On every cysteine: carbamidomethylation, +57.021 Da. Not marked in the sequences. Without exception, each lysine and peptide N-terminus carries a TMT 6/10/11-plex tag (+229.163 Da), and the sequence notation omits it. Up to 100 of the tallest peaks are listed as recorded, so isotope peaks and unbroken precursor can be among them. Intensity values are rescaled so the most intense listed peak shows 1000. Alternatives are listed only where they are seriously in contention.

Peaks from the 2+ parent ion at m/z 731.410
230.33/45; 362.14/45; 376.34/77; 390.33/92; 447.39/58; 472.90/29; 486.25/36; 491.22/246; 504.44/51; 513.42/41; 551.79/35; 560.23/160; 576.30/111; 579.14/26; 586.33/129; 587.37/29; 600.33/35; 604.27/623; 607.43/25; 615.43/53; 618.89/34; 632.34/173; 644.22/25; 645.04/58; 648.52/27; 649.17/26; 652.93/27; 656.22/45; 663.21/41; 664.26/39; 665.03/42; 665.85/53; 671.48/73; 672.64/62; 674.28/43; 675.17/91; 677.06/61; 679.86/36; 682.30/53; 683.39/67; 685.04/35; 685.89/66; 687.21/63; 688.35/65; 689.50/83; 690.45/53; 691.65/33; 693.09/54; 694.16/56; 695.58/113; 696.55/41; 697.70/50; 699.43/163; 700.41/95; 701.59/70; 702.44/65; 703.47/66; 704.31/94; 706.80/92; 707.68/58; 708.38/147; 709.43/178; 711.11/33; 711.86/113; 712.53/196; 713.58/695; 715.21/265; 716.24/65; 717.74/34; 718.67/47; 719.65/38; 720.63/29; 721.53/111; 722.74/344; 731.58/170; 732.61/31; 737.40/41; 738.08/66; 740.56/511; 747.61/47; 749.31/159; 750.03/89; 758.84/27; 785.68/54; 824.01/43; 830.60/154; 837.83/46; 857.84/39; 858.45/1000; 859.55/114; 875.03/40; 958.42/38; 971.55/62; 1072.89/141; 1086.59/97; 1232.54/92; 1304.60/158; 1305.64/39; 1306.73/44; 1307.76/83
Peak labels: a1 362.14; y1 376.34; b1 390.33; b2 491.22; y2 504.44; a3 576.30; b3-H2O 586.33; b3-H2O M+1 587.37; b3 604.27; y3-NH3 615.43; y3 632.34; b4-H2O 683.39; precursor-H2O++ 722.74; y5 858.45; y5 M+1 859.55; b6 958.42; y6 971.55; b7 1086.59
Rank 1: CTIPEQQK 99%
Mods: only the fixed ones
Calculated mass: 1460.8063 Da
Explained intensity: 33%
Organism: Saccharomyces cerevisiae
Measured neutral mass: 1460.805 Da
Stretches of unproven order: P4-E5

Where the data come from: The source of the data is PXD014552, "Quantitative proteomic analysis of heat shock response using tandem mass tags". Species: Saccharomyces cerevisiae. Conditions of this sample: run type: fraction series; method: TMT 2-plex, multinotch SPS-MS3, Orbitrap Fusion; fraction: super-fraction 11. Fragment m/z values are accurate only to about 0.5.